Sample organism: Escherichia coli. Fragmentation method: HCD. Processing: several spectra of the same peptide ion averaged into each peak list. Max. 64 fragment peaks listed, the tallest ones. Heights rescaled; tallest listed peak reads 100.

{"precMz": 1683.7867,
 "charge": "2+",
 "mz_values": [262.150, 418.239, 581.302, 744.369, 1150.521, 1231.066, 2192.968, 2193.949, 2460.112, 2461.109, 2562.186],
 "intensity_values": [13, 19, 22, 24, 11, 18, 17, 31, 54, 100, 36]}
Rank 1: YTNGGLTVTPGIGVQWNSENQNEYYYGVSR
Match probability: 0.60
Peak annotations: 262.150 [y2+], 418.239 [y4+], 581.302 [y5+], 744.369 [y6+], 1150.521 [y9+], 2192.968 [y18+], 2193.949 [y18+ 13C], 2460.112 [b23+], 2461.109 [b23+ 13C]